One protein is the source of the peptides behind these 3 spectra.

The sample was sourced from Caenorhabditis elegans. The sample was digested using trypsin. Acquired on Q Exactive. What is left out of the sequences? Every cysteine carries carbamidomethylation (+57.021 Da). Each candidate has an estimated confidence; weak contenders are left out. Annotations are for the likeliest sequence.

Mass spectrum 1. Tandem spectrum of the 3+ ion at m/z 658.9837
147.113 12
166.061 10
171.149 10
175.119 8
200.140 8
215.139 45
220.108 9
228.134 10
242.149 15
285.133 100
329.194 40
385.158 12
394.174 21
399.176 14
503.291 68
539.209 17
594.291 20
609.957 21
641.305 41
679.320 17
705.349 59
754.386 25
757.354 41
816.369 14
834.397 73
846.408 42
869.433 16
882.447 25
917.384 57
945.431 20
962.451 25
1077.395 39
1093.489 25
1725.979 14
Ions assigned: {"147.113": "y1 +K", "503.291": "y4 +ARE", "705.349": "y6 +SD", "834.397": "y7 +E", "962.451": "y8 +Q", "1093.489": "y9 +M", "609.957": "y15^3", "285.133": "b2 +FH", "399.176": "b3 +N", "641.305": "b5 +LE", "754.386": "b6 +L", "882.447": "b7 +Q", "679.320": "b11^2", "945.431": "y8-NH3", "200.140": "NL-CO internal", "228.134": "NL internal", "242.149": "LQ internal"}
Candidate: FHNLELQMQESDAREK
Assignment confidence: 99%

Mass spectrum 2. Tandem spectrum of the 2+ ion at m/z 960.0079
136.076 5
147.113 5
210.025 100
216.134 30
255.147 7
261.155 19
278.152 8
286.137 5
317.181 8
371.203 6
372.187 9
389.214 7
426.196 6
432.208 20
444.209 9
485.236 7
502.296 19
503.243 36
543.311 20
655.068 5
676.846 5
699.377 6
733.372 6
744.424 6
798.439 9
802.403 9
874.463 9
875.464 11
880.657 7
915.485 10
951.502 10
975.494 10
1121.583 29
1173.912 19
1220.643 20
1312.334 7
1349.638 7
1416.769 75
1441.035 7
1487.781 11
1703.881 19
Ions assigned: {"147.113": "y1 +K", "261.155": "y2 +N", "389.214": "y3 +Q", "502.296": "y4 +L", "744.424": "y6 +EI", "1121.583": "y9 +FTE", "1220.643": "y10 +V", "1416.769": "y12 +PV", "1703.881": "y15 +TDA", "216.134": "b2 +SK", "317.181": "b3 +T", "432.208": "b4 +D", "503.243": "b5 +A", "798.439": "b8 +PVV", "371.203": "y3-H2O", "372.187": "y3-NH3", "485.236": "b5-H2O", "951.502": "parent-NH3^2"}
Candidate: SKTDAPVVFTEEILQNK
Assignment confidence: 99%

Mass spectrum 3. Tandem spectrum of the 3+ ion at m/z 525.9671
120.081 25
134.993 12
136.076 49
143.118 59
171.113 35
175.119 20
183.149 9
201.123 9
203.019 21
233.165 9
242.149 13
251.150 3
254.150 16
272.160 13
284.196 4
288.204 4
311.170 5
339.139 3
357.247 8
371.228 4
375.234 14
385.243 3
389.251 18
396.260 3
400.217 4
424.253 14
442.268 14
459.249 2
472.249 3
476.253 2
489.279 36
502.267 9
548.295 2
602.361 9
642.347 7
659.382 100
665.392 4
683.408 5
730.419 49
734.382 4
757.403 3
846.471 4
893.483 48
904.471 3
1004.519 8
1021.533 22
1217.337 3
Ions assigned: {"175.119": "y1 +R", "288.204": "y2 +L", "375.234": "y3 +S", "489.279": "y4 +N", "602.361": "y5 +L", "659.382": "y6 +G", "730.419": "y7 +A", "893.483": "y8 +Y", "1021.533": "y9 +Q", "171.113": "b2 +AV", "284.196": "b3 +L", "371.228": "b4 +S", "442.268": "b5 +A", "683.408": "b7 +IQ", "846.471": "b8 +Y", "472.249": "y4-NH3", "1004.519": "y9-NH3", "502.267": "y9-H2O^2", "424.253": "b5-H2O", "665.392": "b7-H2O", "143.118": "a2", "201.123": "LS internal", "242.149": "IQ internal", "254.150": "LSA-H2O internal", "272.160": "LSA internal", "385.243": "LSAI internal", "400.217": "SAIQ internal", "476.253": "AIQY internal", "136.076": "imm(Y)"}
Candidate: AVLSAIQYAGLNSLR
Assignment confidence: 99%

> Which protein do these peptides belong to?
Heat shock protein 110 (hsp-110, Q05036).

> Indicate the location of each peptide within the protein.
AVLSAIQYAGLNSLR (157-171), FHNLELQMQESDAREK (556-571), SKTDAPVVFTEEILQNK (715-731).

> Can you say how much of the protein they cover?
Coverage 6% (48/776 residues).